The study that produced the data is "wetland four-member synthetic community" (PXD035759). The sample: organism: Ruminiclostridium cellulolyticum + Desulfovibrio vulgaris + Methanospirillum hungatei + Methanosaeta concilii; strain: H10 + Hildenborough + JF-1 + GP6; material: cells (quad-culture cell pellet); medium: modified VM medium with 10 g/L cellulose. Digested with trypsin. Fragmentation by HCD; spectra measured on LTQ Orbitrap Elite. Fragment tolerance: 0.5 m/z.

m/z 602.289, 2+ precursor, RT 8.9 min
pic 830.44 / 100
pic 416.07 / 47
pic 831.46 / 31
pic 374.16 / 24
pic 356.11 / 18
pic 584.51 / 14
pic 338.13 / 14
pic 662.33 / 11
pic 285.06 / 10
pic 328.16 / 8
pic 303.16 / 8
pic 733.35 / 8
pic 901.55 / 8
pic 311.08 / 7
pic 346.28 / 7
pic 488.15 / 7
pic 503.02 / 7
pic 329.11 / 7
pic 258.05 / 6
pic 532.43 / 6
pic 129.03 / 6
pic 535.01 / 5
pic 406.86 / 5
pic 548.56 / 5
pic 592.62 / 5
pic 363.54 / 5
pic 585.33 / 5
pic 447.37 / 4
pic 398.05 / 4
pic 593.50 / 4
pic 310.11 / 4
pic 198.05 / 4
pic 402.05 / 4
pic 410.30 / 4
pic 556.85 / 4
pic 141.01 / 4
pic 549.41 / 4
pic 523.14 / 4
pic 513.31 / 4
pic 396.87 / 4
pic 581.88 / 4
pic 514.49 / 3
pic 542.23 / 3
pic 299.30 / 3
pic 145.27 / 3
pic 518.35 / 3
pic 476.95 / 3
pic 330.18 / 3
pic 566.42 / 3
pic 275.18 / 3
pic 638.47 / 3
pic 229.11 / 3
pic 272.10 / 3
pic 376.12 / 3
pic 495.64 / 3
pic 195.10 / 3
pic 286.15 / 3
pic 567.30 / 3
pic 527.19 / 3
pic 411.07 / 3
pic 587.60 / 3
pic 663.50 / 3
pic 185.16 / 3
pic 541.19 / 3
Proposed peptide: SGSAAPAGSAGASGR
ID confidence: 99%
Modifications: none | Elemental formula: C46H78N18O20 | Calculated mass: 1202.5640 Da | Cleavages seen: 6 of 14 | Species: Ruminiclostridium cellulolyticum | Observed mass: 1202.563 Da
Identified fragments:
275.18	a4
285.06	b4-18
303.16	b4
346.28	a5
356.11	b5-18
374.16	b5
416.07	y10^2
447.37	y5
518.35	y6
542.23	b7
662.33	y8
663.50	y8 M+1
733.35	y9
830.44	y10
831.46	y10 M+1
901.55	y11